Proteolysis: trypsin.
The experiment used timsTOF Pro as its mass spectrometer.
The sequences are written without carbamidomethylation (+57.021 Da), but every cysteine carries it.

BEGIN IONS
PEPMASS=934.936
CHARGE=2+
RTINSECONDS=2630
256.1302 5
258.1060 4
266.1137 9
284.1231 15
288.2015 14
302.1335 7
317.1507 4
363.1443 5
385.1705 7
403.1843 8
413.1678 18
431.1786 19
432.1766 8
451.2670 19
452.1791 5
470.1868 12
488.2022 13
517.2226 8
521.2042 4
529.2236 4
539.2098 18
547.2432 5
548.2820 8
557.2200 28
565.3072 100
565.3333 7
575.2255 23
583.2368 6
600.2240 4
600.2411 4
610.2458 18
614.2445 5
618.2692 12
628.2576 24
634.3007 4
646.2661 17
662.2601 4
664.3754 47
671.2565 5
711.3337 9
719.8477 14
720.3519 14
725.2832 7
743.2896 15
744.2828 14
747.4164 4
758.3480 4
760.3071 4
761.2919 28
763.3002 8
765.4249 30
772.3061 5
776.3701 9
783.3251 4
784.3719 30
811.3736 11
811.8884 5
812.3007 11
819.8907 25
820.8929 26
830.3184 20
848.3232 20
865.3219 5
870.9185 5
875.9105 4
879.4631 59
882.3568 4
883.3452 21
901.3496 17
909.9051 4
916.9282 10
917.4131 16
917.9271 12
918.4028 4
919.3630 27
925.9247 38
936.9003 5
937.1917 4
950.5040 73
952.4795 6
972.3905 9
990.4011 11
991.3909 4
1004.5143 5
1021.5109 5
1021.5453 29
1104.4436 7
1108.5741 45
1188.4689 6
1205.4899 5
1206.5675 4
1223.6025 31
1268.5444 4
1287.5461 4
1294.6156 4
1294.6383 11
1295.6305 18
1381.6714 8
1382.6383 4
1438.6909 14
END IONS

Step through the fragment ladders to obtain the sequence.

From precursor m/z 934.936 and charge 2+, the neutral mass comes to 1867.857 Da.

y ions: C-terminus first, starting mass water plus a proton (19.018):
y2 288.2015: +269.1837 = maybe L/I + R; order not shown
y3 451.2670: +163.0655 = Y
y4 565.3072: +114.0402 = N
y5 664.3754: +99.0682 = V
y6 765.4249: +101.0495 = T
y7 879.4631: +114.0382 = N
y8 950.5040: +71.0409 = A
y9 1021.5453: +71.0413 = A
y10 1108.5741: +87.0288 = S
y11 1223.6025: +115.0284 = D
y12 1294.6383: +71.0358 = A
y13 1381.6714: +87.0331 = S
Gap from the last y ion to MH+: 487.19 = residues not identified by this step

b ions in order from the N-terminus, measured from a proton (1.007):
b 302.1335: +301.1262 = maybe D + W; order not shown
b 488.2022: +186.0687 = maybe W, or A + D, or E + G; order not shown
b 575.2255: +87.0233 = S
b 646.2661: +71.0406 = A
b 761.2919: +115.0258 = D
b 848.3232: +87.0313 = S
b 919.3630: +71.0398 = A
b 990.4011: +71.0381 = A
b 1104.4436: +114.0425 = N
b 1205.4899: +101.0463 = T

Result: [gap 301.1262][gap 186.0687]SADSAANTVNY[gap 269.1837], incomplete where a mass is shown.

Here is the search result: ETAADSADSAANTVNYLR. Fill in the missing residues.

301.1262 = ETA (calculated 301.127)
186.0687 = AD (calculated 186.064)
269.1837 = LR (calculated 269.185)
Whole peptide: calculated 1867.855 Da, measured 1867.857.

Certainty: confident
Peak identities: 258.1060 is int. AAD, 284.1231 is b(3)-H2O, 288.2015 is y(2), 302.1335 is b(3), 451.2670 is y(3), 470.1868 is b(5)-H2O, 488.2022 is b(5), 548.2820 is y(4)-NH3, 557.2200 is b(6)-H2O, 565.3072 is y(4), 575.2255 is b(6), 618.2692 is a(7), 628.2576 is b(7)-H2O, 646.2661 is b(7), 664.3754 is y(5), 743.2896 is b(8)-H2O, 747.4164 is y(6)-H2O, 761.2919 is b(8), 765.4249 is y(6), 784.3719 is y(15)^2, 811.3736 is y(16)-NH3^2, 819.8907 is y(16)^2, 830.3184 is b(9)-H2O, 848.3232 is b(9), 879.4631 is y(7), 901.3496 is b(10)-H2O, 919.3630 is b(10), 925.9247 is precursor-H2O^2, 950.5040 is y(8), 972.3905 is b(11)-H2O, 990.4011 is b(11), 1004.5143 is y(9)-NH3, 1021.5453 is y(9), 1104.4436 is b(12), 1108.5741 is y(10), 1188.4689 is b(13)-NH3, 1205.4899 is b(13), 1206.5675 is y(11)-NH3, 1223.6025 is y(11), 1287.5461 is b(14)-NH3, 1294.6383 is y(12), 1295.6305 is y(12) 13C, 1381.6714 is y(13)